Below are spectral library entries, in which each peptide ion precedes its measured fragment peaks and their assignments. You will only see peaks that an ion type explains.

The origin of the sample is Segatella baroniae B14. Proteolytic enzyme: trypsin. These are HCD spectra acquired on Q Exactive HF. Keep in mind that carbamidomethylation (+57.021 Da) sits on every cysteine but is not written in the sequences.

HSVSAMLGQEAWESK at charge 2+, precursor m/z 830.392
BEGIN PEAKS
225.098=1.00 [b2]
934.425=0.55 [y8]
821.388=0.51 [parent-H2O++]
234.145=0.49 [y2]
1336.617=0.46 [y12]
1435.685=0.41 [y13]
549.266=0.38 [y4]
1522.719=0.35 [y14]
1047.508=0.34 [y9]
1111.520=0.33 [b11]
620.303=0.32 [y5]
613.275=0.30 [b6]
1178.548=0.27 [y10]
324.166=0.26 [b3]
345.177=0.25 [y3-H2O]
159.091=0.25 [imm(W)]
726.360=0.25 [b7]
1249.585=0.19 [y11]
363.187=0.18 [y3]
464.224=0.18 [b5-H2O]
482.234=0.17 [b5]
749.345=0.17 [y6]
1040.480=0.16 [b10]
129.102=0.16 [y1-H2O]
1297.593=0.12 [b12]
911.439=0.12 [b9]
197.102=0.12 [a2]
1426.644=0.12 [b13]
147.113=0.12 [y1]
708.349=0.12 [b7-H2O]
207.087=0.12 [b2-H2O]
595.263=0.11 [b6-H2O]
393.188=0.11 [b4-H2O]
411.199=0.10 [b4]
1093.513=0.10 [b11-H2O]
306.156=0.09 [b3-H2O]
783.380=0.09 [b8]
520.744=0.08 [b10++]
130.086=0.07 [y1-NH3]
216.134=0.07 [y2-H2O]
698.368=0.06 [a7]
316.129=0.06 [int WE]
1022.475=0.05 [b10-H2O]
877.406=0.05 [y7]
454.240=0.05 [a5]
585.281=0.05 [a6]
1269.603=0.05 [a12]
387.166=0.04 [int EAW]
1409.623=0.04 [b13-NH3]
186.087=0.04 [int GQ]
315.130=0.04 [int GQE]
1408.638=0.04 [b13-H2O]
860.382=0.04 [y7-NH3]
1280.580=0.04 [b12-NH3]
893.432=0.04 [b9-H2O]
1504.709=0.04 [y14-H2O]
709.341=0.04 [y13-H2O++]
END PEAKS
Confidence: 99%

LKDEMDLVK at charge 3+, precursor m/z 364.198
BEGIN PEAKS
86.097=1.00 [imm(L/I)]
147.113=0.21 [y1]
129.102=0.12 [y1-H2O]
84.081=0.09 [imm(K-NH3)]
130.086=0.08 [y1-NH3]
84.045=0.05 [imm(E-H2O)]
102.055=0.05 [imm(E)]
242.186=0.04 [b2]
104.053=0.02 [imm(M)]
246.181=0.02 [y2]
474.293=0.02 [y4]
END PEAKS
Confidence: 99%

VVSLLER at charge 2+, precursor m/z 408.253
BEGIN PEAKS
72.081=1.00 [imm(V)]
171.149=0.77 [a2]
617.363=0.49 [y5]
199.144=0.19 [b2]
175.119=0.15 [y1]
187.108=0.09 [int VS]
86.097=0.07 [imm(L/I)]
417.246=0.07 [y3]
716.431=0.06 [y6]
201.124=0.04 [int SL]
530.331=0.04 [y4]
173.129=0.04 [int SL-CO]
400.219=0.03 [y3-NH3]
287.135=0.03 [y2-NH3]
304.162=0.02 [y2]
243.134=0.02 [int LE]
286.178=0.02 [b3]
314.208=0.02 [int SLL]
158.093=0.02 [y1-NH3]
268.166=0.02 [b3-H2O]
599.351=0.01 [y5-H2O]
698.421=0.01 [y6-H2O]
END PEAKS
Confidence: 99%

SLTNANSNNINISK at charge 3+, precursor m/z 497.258
BEGIN PEAKS
129.102=1.00 [y1-H2O]
173.128=0.59 [a2]
461.270=0.26 [y4]
234.145=0.21 [y2]
147.113=0.19 [y1]
201.123=0.17 [b2]
130.086=0.12 [y1-NH3]
688.406=0.10 [y6]
574.360=0.09 [y5]
347.230=0.06 [y3]
487.253=0.05 [b5]
216.135=0.04 [y2-H2O]
287.134=0.04 [int TNA]
444.243=0.04 [y4-NH3]
889.466=0.04 [y8]
398.204=0.04 [b4-H2O]
502.262=0.03 [y9++]
183.113=0.03 [b2-H2O]
342.177=0.03 [int NNI]
END PEAKS
Confidence: 99%

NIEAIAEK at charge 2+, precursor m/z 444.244
BEGIN PEAKS
200.139=1.00 [a2]
86.097=0.86 [imm(L/I)]
129.102=0.53 [y1-H2O]
660.356=0.40 [y6]
347.193=0.34 [y3]
147.113=0.34 [y1]
84.081=0.26 [imm(K-NH3)]
531.314=0.25 [y5]
130.087=0.18 [y1-NH3]
228.134=0.15 [b2]
276.156=0.14 [y2]
642.346=0.13 [y6-H2O]
314.171=0.12 [int IEA]
102.055=0.10 [imm(E)]
460.276=0.09 [y4]
258.143=0.09 [y2-H2O]
84.045=0.09 [imm(E-H2O)]
87.056=0.08 [a1]
296.161=0.06 [int IEA-H2O]
211.107=0.05 [b2-NH3]
357.175=0.03 [b3]
256.166=0.03 [int AIA]
340.154=0.03 [b3-NH3]
END PEAKS
Confidence: 99%

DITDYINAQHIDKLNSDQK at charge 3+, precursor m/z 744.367
BEGIN PEAKS
201.123=1.00 [a2]
1001.994=0.37 [y17++]
755.883=0.24 [y13++]
893.957=0.21 [y15++]
812.424=0.20 [y14++]
229.118=0.19 [b2]
951.471=0.18 [y16++]
1197.621=0.16 [y10]
947.477=0.14 [y8]
258.144=0.13 [y2-NH3]
380.144=0.12 [int TDY]
275.171=0.12 [y2]
1060.562=0.11 [y9]
832.451=0.11 [y7]
993.484=0.11 [y17-NH3++]
591.272=0.10 [y5]
257.160=0.08 [y2-H2O]
704.355=0.08 [y6]
698.860=0.07 [y12++]
217.082=0.07 [int TD]
477.230=0.06 [y4]
747.372=0.06 [y13-NH3++]
1510.759=0.06 [y13]
599.314=0.06 [y10++]
445.193=0.05 [b4]
885.446=0.05 [y15-NH3++]
992.989=0.05 [y17-H2O++]
330.165=0.05 [b3]
942.961=0.04 [y16-NH3++]
1396.718=0.04 [y12]
1308.656=0.04 [y11-NH3]
803.914=0.04 [y14-NH3++]
1171.537=0.04 [b10]
608.256=0.04 [b5]
279.097=0.03 [int DY]
1325.673=0.03 [y11]
654.830=0.03 [y11-NH3++]
189.087=0.03 [int TD-CO]
251.103=0.03 [int DY-CO]
427.179=0.03 [b4-H2O]
1180.594=0.03 [y10-NH3]
391.197=0.03 [int YIN]
390.197=0.03 [y3]
493.228=0.02 [int ITDY]
228.134=0.02 [int IN]
312.155=0.02 [b3-H2O]
580.260=0.02 [a5]
577.263=0.02 [b10-H2O++]
1179.616=0.02 [y10-H2O]
451.203=0.02 [int NAQH]
654.338=0.02 [y11-H2O++]
574.247=0.02 [y5-NH3]
803.421=0.02 [y14-H2O++]
392.184=0.02 [int DYI]
815.419=0.02 [y7-NH3]
746.879=0.02 [y13-H2O++]
1493.743=0.02 [y13-NH3]
1527.753=0.02 [b13]
663.343=0.02 [y11++]
1043.540=0.02 [y9-NH3]
314.145=0.02 [int NAQ]
END PEAKS
Confidence: 99%